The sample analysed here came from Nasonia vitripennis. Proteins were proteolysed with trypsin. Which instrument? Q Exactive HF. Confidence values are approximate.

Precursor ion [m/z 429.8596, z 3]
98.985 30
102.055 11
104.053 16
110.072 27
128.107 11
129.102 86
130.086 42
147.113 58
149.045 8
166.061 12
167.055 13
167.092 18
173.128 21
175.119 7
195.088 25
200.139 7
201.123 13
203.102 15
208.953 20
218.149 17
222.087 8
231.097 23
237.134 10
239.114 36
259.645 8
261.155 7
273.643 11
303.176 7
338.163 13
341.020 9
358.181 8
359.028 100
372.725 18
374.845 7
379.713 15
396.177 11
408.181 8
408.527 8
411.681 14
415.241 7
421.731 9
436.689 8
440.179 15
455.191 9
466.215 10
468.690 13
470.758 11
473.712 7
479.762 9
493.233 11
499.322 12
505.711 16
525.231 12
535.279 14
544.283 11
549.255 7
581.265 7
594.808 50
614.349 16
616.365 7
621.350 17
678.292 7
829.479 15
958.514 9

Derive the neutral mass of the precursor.
Neutral mass = 3 × (m/z − 1.00728) = 1286.557 Da.

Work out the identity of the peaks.
102.055 imm(E), 104.053 imm(M), 110.072 imm(H), 129.102 y1-H2O, 130.086 y1-NH3, 147.113 y1, 239.114 b2, 273.643 b5++, 338.163 b6++, 396.177 y10+++, 408.181 y7-CH4SO++, 408.527 precursor-CH4SO+++, 411.681 b7++, 436.689 y8-CH4SO++, 440.179 y7++, 466.215 y4, 468.690 y8++, 493.233 y9-CH4SO++, 505.711 b9++, 525.231 y9++, 549.255 y5-CH4SO, 678.292 y6-CH4SO

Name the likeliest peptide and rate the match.
THLGHEM[Oxidation]MGMK
ID confidence: 0.98
Another precursor seems to contribute: VTEESKDAPLAK (3+, m/z 429.90): 201.123 b2, 218.149 y2, 499.322 y5, 614.349 y6, 829.479 y8, 958.514 y9